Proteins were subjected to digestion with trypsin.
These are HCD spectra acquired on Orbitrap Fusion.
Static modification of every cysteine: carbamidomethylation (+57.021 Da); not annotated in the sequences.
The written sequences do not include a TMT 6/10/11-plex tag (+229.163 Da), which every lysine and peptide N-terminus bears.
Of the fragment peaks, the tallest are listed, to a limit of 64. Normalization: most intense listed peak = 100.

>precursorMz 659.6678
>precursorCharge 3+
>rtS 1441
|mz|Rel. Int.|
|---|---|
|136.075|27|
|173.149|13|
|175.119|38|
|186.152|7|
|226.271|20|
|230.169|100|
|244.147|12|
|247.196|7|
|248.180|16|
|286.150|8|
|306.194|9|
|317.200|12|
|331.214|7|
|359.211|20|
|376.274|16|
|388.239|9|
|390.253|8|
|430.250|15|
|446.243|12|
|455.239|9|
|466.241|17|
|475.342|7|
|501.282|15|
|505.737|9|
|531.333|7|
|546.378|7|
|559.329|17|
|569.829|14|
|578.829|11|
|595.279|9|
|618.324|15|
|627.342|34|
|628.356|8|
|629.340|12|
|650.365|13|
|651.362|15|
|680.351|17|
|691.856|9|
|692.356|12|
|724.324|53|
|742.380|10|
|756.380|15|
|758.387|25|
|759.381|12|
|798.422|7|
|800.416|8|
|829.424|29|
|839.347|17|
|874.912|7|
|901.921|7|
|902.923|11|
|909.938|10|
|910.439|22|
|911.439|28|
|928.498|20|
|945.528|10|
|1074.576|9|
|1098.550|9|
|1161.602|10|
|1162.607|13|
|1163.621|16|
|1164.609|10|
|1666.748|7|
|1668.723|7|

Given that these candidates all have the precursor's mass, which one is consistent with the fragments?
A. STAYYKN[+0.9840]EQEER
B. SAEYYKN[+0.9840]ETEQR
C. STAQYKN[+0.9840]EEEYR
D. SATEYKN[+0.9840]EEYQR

D fits best. Count the b and y ions that match: 3 for A, 4 for B, 2 for C and 13 for D.

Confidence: 99%
Annotated peaks: 136.08 is Y immonium | 175.12 is y1 | 230.17 is tag ion | 286.15 is y2-NH3 | 317.20 is b1 | 388.24 is b2 | 466.24 is y3 | 569.83 is b6^2+ | 595.28 is y4 | 618.32 is b4 | 627.34 is b7^2+ | 650.37 is int(EYK) | 680.35 is y8^2+ | 691.86 is b8^2+ | 692.36 is b8^2+ M+1 | 724.32 is y5 | 756.38 is b9^2+ | 839.35 is y6